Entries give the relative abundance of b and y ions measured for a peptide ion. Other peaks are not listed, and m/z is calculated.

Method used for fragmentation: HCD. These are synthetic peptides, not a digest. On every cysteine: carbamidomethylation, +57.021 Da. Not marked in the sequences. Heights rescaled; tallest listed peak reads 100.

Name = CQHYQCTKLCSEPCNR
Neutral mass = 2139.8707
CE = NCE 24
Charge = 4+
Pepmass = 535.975
No.	m/e	RA	Ion
1	175.119	1	y1
2	273.626	44	y4^2
3	289.096	1	b2
4	289.162	3	y2
5	359.142	7	b5^2
6	426.155	5	b3
7	439.158	3	b6^2
8	449.193	8	y3
9	460.527	4	b10^3
10	489.537	5	b11^3
11	532.552	23	b12^3
12	546.245	100	y4
13	589.219	1	b4
14	610.271	1	b9^2
15	618.268	3	y14^3
16	632.792	3	y10^2
17	675.288	2	y5
18	690.286	6	b10^2
19	712.808	8	y11^2
20	717.277	3	b5
21	733.802	14	b11^2
22	762.320	1	y6
23	776.837	1	y12^2
24	798.324	17	b12^2
25	877.308	1	b6
26	978.356	1	b7
//

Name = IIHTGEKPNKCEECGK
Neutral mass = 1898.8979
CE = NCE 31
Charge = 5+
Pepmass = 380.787
No.	m/e	RA	Ion
1	147.113	36	y1
2	204.134	52	y2
3	326.177	5	b6^2
4	364.165	75	y3
5	374.495	28	y9^3
6	391.644	6	y6^2
7	455.691	6	y7^2
8	479.215	14	y12^3
9	493.208	39	y4
10	512.713	16	y8^2
11	512.898	28	y13^3
12	558.584	20	y14^3
13	561.239	100	y9^2
14	622.250	32	y5
15	625.287	18	y10^2
16	689.808	6	y11^2
17	718.319	27	y12^2
18	768.843	10	y13^2
19	782.281	54	y6
20	910.376	28	y7
21	1024.419	15	y8
22	1121.471	26	y9
//

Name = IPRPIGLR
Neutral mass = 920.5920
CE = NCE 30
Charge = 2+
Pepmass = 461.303
No.	m/e	RA	Ion
1	175.119	100	y1
2	211.144	12	b2
3	356.235	22	y6^2
4	367.245	16	b3
5	404.761	46	y7^2
6	555.361	82	y5
7	634.404	14	b6
8	747.488	52	b7
//

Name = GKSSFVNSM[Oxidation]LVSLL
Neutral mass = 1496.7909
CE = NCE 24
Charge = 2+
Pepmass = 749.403
No.	m/e	RA	Ion
1	132.102	7	y1
2	186.124	15	b2
3	245.186	54	y2
4	273.156	3	b3
5	332.218	52	y3
6	360.188	6	b4
7	431.286	10	y4
8	477.721	1	b9^2
9	507.256	11	b5
10	534.263	15	b10^2
11	544.370	5	y5
12	583.797	22	b11^2
13	606.325	29	b6
14	627.313	39	b12^2
15	683.855	52	b13^2
16	691.406	2	y6
17	720.367	12	b7
18	720.892	5	y13^2
19	778.438	6	y7
20	807.400	4	b8
21	892.481	6	y8
22	954.435	8	b9
23	991.549	3	y9
24	1067.519	22	b10
25	1138.618	2	y10
26	1166.587	100	b11
27	1253.620	42	b12
28	1312.682	2	y12
29	1366.703	4	b13
//

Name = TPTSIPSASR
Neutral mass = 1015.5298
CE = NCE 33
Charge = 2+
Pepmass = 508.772
No.	m/e	RA	Ion
1	175.119	20	y1
2	199.108	22	b2
3	259.140	7	y5^2
4	300.155	5	b3
5	387.187	6	b4
6	458.248	19	y9^2
7	517.273	100	y5
8	630.357	11	y6
9	684.356	7	b7
10	717.389	28	y7
11	818.437	31	y8
12	915.489	4	y9
//

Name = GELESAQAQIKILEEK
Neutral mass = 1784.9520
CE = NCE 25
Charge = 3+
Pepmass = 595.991
No.	m/e	RA	Ion
1	147.113	1	y1
2	187.071	36	b2
3	276.155	5	y2
4	300.155	18	b3
5	429.198	9	b4
6	500.806	1	y8^2
7	516.230	1	b5
8	518.282	2	y4
9	536.324	4	y9^2
10	578.304	2	b11^2
11	600.353	8	y10^2
12	631.366	1	y5
13	635.872	20	y11^2
14	679.388	100	y12^2
15	743.909	90	y13^2
16	759.461	3	y6
17	800.451	73	y14^2
18	872.545	1	y7
//

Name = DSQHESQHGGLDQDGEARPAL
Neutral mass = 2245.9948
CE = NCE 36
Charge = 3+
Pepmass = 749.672
No.	m/e	RA	Ion
1	132.102	1	y1
2	203.066	11	b2
3	300.192	27	y3
4	331.125	2	b3
5	456.293	10	y4
6	468.184	25	b4
7	475.192	20	b8^2
8	503.702	27	b9^2
9	527.330	57	y5
10	532.213	47	b10^2
11	588.755	12	b11^2
12	597.226	27	b5
13	646.269	26	b12^2
14	656.373	10	y6
15	684.258	13	b6
16	710.298	6	b13^2
17	713.394	100	y7
18	718.350	21	y14^2
19	767.811	5	b14^2
20	796.322	3	b15^2
21	812.317	31	b7
22	825.895	6	y16^2
23	828.421	53	y8
24	890.416	10	y17^2
25	956.480	44	y9
26	958.946	14	y18^2
27	1006.397	2	b9
28	1063.419	4	b10
29	1071.506	38	y10
30	1184.591	7	y11
31	1241.612	12	y12
32	1298.634	27	y13
33	1435.692	3	y14
//

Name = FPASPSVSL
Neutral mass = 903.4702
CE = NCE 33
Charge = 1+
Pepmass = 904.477
No.	m/e	RA	Ion
1	132.102	2	y1
2	219.134	25	y2
3	245.128	39	b2
4	316.166	31	b3
5	318.202	12	y3
6	403.198	61	b4
7	405.234	5	y4
8	500.250	10	b5
9	502.287	100	y5
10	587.282	16	b6
11	589.319	18	y6
12	686.351	15	b7
13	757.409	14	y8
14	773.383	5	b8
//

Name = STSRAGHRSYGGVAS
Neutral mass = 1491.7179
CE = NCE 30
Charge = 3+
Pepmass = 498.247
No.	m/e	RA	Ion
1	106.050	22	y1
2	177.087	20	y2
3	427.223	1	b8^2
4	470.739	1	b9^2
5	552.271	1	b10^2
6	580.781	1	b11^2
7	609.292	57	b12^2
8	658.826	100	b13^2
9	694.345	51	b14^2
10	703.350	2	y14^2
//

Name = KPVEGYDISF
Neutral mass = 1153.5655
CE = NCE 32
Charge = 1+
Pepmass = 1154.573
No.	m/e	RA	Ion
1	226.155	6	b2
2	325.223	31	b3
3	454.266	28	b4
4	511.287	13	b5
5	674.351	35	b6
6	789.378	100	b7
7	902.462	60	b8
8	989.494	27	b9
9	1026.478	11	y9
//